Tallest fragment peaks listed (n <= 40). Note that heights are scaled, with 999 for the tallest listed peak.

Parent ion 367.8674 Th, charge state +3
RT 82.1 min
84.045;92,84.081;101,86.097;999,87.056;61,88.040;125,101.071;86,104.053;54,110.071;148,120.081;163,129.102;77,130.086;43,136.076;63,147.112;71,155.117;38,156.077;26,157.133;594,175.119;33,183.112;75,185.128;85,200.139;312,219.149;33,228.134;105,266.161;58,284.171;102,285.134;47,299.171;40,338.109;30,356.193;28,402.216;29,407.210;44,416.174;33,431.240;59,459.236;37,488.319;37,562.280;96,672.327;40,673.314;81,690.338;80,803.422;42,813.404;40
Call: AINLQMFHK (99%)
Mods: none
Elemental formula: C50H80N14O12S
Matched intensity: 86%
Bond coverage: 7 of 8
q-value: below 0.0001
Neutral mass: 1100.580 Da
Peak assignments:
ion	m/z
imm(L/I)	86.097
a2+	157.133
int(IN-CO)	200.139
imm(F)	120.081
imm(H)	110.071
int(IN)	228.134
y2+	284.171
imm(K-NH3)	84.081
y4+	562.280
imm(Q-NH3)	84.045
imm(Q)	101.071
b2+	185.128
y5-NH3+	673.314
y5+	690.338
y1-H2O+	129.102
y1+	147.112
imm(N)	87.056
y3+	431.240
y2-H2O+	266.161
imm(M)	104.053
int(FH)	285.134
y1-NH3+	130.086
y6+	803.422
b3+	299.171
y7++	459.236
int(MFH)	416.174
y6++	402.216
int(NLQ)	356.193

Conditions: Species in the dataset: Homo sapiens and Mus musculus. Protease used: trypsin. Measurements were performed with Q Exactive as the instrument.